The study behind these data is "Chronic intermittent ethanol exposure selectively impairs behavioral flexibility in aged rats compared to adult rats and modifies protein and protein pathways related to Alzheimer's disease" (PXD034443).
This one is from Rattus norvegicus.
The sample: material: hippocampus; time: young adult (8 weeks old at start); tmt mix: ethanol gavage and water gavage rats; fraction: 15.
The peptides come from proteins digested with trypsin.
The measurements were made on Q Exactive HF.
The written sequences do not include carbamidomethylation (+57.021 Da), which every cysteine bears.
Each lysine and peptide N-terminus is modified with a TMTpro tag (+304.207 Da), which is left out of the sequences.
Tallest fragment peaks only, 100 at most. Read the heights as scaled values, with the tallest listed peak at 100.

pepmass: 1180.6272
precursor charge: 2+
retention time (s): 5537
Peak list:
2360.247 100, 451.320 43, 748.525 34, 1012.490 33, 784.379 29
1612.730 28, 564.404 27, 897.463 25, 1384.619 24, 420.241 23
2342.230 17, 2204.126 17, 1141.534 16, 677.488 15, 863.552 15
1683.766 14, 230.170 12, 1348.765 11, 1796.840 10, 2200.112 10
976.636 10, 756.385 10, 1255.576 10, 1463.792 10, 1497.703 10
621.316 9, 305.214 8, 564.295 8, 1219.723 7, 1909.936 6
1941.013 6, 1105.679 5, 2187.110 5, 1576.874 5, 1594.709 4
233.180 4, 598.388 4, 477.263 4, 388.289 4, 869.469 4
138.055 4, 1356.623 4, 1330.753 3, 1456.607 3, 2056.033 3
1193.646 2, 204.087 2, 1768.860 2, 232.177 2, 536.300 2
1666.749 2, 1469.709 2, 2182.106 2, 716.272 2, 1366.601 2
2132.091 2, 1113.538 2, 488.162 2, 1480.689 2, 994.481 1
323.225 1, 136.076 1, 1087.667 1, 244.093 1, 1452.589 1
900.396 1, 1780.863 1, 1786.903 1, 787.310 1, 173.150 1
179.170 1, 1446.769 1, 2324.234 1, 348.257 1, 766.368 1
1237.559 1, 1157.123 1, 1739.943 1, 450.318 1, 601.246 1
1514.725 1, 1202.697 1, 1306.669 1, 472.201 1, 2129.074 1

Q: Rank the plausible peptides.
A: DGSGYIDENELDALLK (99%)

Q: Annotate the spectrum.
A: 136.076: immonium Y | 244.093: int. EN | 305.214: tag ion | 420.241: b1 | 451.320: y1 | 472.201: int. IDEN | 477.263: b2 | 488.162: int. DENE | 536.300: a3 | 564.295: b3 | 564.404: y2 | 621.316: b4 | 677.488: y3 | 748.525: y4 | 756.385: a5 | 766.368: b5-H2O | 784.379: b5 | 863.552: y5 | 869.469: a6 | 897.463: b6 | 976.636: y6 | 994.481: b7-H2O | 1012.490: b7 | 1087.667: y7-H2O | 1105.679: y7 | 1113.538: a8 | 1141.534: b8 | 1202.697: y8-NH3 | 1219.723: y8 | 1237.559: b9-H2O | 1255.576: b9 | 1330.753: y9-H2O | 1348.765: y9 | 1356.623: a10 | 1366.601: b10-H2O | 1384.619: b10 | 1446.769: y10-NH3 | 1463.792: y10 | 1469.709: a11 | 1480.689: b11-NH3 | 1497.703: b11 | 1576.874: y11 | 1594.709: b12-H2O | 1612.730: b12 | 1666.749: b13-NH3 | 1683.766: b13 | 1739.943: y12 | 1768.860: a14 | 1796.840: b14 | 1909.936: b15 | 1941.013: y15 | 2360.247: prec

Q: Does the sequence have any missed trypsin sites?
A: Zero missed sites.

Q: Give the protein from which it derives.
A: Calretinin (Calb2, P47728), residues 210 to 225.